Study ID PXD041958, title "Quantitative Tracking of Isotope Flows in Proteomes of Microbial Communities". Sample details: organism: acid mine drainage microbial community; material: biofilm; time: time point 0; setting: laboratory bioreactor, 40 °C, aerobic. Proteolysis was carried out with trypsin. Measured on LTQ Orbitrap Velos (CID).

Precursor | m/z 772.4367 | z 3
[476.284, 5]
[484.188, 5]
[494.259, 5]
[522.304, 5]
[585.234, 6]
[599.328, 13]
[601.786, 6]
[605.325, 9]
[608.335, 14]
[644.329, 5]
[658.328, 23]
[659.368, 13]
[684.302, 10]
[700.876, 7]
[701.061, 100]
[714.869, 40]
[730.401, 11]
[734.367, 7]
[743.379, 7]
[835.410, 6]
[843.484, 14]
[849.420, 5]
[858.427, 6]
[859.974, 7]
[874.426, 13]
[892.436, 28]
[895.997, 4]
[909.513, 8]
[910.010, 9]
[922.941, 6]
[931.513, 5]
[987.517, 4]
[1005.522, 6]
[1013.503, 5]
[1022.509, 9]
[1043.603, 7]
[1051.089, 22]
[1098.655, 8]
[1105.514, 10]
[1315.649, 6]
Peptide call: ITPSVVAFTDKGEVLVGQ[Deamidated]VAKR (0.40); or none of these (0.60)
Precursor neutral mass: 2314.288 Da
Matched peaks: 859.974 y16++, 909.513 y17++ +V, 1051.089 y20++ +PSV, 701.061 y20+++, 910.010 y17++ iso1